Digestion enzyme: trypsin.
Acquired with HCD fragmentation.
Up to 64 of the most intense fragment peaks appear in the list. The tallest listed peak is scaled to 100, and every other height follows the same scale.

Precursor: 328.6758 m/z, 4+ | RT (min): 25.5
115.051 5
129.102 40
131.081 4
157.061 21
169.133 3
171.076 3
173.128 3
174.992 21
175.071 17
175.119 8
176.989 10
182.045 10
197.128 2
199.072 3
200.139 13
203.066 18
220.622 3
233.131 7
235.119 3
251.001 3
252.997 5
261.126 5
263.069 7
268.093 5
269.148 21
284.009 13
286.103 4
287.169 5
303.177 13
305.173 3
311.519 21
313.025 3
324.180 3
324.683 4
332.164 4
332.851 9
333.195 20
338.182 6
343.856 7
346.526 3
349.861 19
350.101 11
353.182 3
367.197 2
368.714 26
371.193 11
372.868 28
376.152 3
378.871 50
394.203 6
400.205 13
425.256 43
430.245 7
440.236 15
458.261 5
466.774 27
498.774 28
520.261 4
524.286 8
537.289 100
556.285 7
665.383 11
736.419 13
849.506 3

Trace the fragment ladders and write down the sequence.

The precursor's neutral mass is 1310.674 Da, given m/z 328.6758 and charge 4+.

y series, read from the C-terminus, starting from water plus a proton (19.018):
y1 175.119: +156.101 = R
y2 303.177: +128.058 = Q
y3 440.236: +137.059 = H
y4 537.289: +97.053 = P
y5 665.383: +128.094 = K
y6 736.419: +71.036 = A
y7 849.506: +113.087 = L/I
MH+ - last y ion: 462.18 = an open gap

So far the sequence reads <462.18>LAKPHQR, with masses in place of the unread parts. L = Leu or Ile.

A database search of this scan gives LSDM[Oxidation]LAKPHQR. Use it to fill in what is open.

The gap of 462.18 is LSDM[Oxidation], calculated 462.178.
Whole peptide: calculated 1310.677 Da, measured 1310.674.

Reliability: 99%
Identified fragments: 175.119 -> y(1); 303.177 -> y(2); 440.236 -> y(3); 220.622 -> y(3)++; 537.289 -> y(4); 269.148 -> y(4)++; 665.383 -> y(5); 333.195 -> y(5)++; 736.419 -> y(6); 368.714 -> y(6)++; 849.506 -> y(7); 425.256 -> y(7)++; 498.774 -> y(8)++; 332.851 -> y(8)+++; 556.285 -> y(9)++; 371.193 -> y(9)+++; 400.205 -> y(10)+++; 520.261 -> y(4)-NH3; 324.683 -> y(5)-NH3++; 466.774 -> y(8)-CH4SO++; 524.286 -> y(9)-CH4SO++; 173.128 -> a(2); 175.071 -> internal SD-CO; 200.139 -> internal AK; 203.066 -> internal SD; 233.131 -> internal M[Oxidation]L-CO; 235.119 -> internal PH; 261.126 -> internal M[Oxidation]L; 263.069 -> internal DM[Oxidation]; 332.164 -> internal M[Oxidation]LA; 350.101 -> internal SDM[Oxidation]; 376.152 -> internal DM[Oxidation]L